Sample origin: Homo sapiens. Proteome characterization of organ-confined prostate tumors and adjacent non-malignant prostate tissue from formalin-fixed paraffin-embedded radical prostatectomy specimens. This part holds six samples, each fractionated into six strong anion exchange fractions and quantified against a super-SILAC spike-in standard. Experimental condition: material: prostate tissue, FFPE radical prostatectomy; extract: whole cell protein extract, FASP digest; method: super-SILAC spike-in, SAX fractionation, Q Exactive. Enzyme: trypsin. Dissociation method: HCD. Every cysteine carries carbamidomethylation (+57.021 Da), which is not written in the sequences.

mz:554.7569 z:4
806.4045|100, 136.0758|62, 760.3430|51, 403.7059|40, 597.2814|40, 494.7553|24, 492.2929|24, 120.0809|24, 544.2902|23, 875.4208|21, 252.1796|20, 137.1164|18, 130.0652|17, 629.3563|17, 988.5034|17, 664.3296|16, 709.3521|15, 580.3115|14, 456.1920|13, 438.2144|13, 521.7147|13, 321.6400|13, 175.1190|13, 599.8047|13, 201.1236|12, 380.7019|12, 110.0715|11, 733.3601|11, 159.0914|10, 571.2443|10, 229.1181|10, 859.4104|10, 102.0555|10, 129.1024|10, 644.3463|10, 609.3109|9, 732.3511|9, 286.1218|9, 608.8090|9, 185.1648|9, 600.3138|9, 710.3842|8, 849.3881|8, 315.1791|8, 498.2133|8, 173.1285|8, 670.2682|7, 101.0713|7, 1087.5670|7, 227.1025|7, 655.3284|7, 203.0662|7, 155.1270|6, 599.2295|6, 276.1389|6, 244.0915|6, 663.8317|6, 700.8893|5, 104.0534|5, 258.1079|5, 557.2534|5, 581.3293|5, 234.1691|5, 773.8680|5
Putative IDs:
- M(ox)KCYASDQEVLDMHGFLR (0.99)
Formula: C94H146N26O30S3
Precursor mass error: +5.6 ppm
Order taken from the database: M1-K2, C3-Y4, S6-Q8, G15-L17
Explained peaks: Imm-Q at 101.0713, Imm-E at 102.0555, Imm-M at 104.0534, Imm-H at 110.0715, Imm-F at 120.0809, Imm-Y at 136.0758, y1 at 175.1190, b2 at 276.1389, y5(2+) at 315.1791, y6(2+) at 380.7019, y7(2+) at 438.2144, y4 at 492.2929, y8(2+) at 494.7553, y9(2+) at 544.2902, b4 at 599.2295, y10-H2O(2+) at 599.8047, y10(2+) at 608.8090, y10(2+) 13C at 609.3109, y5 at 629.3563, y11-H2O(2+) at 663.8317, y11-NH3(2+) at 664.3296, b5 at 670.2682, y13(2+) at 773.8680, y7 at 875.4208, y8 at 988.5034, y9 at 1087.5670